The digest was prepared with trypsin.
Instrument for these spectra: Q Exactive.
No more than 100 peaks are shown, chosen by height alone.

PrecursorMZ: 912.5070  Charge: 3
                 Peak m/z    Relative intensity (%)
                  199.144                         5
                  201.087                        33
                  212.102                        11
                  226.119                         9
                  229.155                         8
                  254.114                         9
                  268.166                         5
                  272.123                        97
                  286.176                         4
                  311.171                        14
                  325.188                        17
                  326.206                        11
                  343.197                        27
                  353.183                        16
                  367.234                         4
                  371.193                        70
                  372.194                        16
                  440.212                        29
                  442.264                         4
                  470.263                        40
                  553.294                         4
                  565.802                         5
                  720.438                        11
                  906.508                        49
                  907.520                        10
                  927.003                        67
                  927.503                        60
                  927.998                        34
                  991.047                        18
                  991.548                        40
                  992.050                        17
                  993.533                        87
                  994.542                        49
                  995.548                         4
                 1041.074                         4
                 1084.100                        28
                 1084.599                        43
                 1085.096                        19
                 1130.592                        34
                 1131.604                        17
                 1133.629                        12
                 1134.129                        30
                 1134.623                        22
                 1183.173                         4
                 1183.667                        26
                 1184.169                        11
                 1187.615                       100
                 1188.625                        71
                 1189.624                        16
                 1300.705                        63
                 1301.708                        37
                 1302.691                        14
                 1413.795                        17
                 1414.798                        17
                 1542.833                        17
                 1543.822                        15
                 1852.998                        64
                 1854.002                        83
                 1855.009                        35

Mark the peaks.
| m/z | ion |
|---|---|
| 720.438 | y6+ |
| 906.508 | y8+ |
| 993.533 | y9+ |
| 1130.592 | y10+ |
| 565.802 | y10++ |
| 1187.615 | y11+ |
| 1300.705 | y12+ |
| 1413.795 | y13+ |
| 1542.833 | y14+ |
| 1852.998 | y17+ |
| 927.003 | y17++ |
| 991.047 | y18++ |
| 1084.100 | y20++ |
| 1133.629 | y21++ |
| 1183.173 | y22++ |
| 201.087 | b2+ |
| 272.123 | b3+ |
| 371.193 | b4+ |
| 470.263 | b5+ |
| 442.264 | b9++ |
| 254.114 | b3-H2O+ |
| 353.183 | b4-H2O+ |
| 343.197 | a4+ |
| 199.144 | internal VV |
| 212.102 | internal PN |
| 268.166 | internal VVS-H2O |
| 286.176 | internal VVS |
| 311.171 | internal PNV |
| 440.212 | internal PNVE |
| 372.194 | b4+ 13C |
| 927.503 | y17++ 13C |
| 927.998 | y17++ 13C2 |
| 991.548 | y18++ 13C |
| 992.050 | y18++ 13C2 |
| 994.542 | y9+ 13C |
| 995.548 | y9+ 13C2 |
| 1084.599 | y20++ 13C |
| 1085.096 | y20++ 13C2 |
| 1131.604 | y10+ 13C |
| 1134.129 | y21++ 13C |
| 1134.623 | y21++ 13C2 |
| 1188.625 | y11+ 13C |
| 1189.624 | y11+ 13C2 |
| 1301.708 | y12+ 13C |
| 1414.798 | y13+ 13C |
| 1854.002 | y17+ 13C |
| 1855.009 | y17+ 13C2 |

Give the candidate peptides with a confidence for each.
EAAVVVSVKPNVEILGHSGESVVLFR
Confidence in the match: high

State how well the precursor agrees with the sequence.
The error is -0.9 ppm relative to the theoretical m/z of 912.5079.

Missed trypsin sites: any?
No, none.

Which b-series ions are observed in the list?
b2, b3, b4, b5 and b9.

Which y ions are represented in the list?
y6, y8, y9, y10, y11, y12, y13, y14, y17, y18, y20, y21 and y22.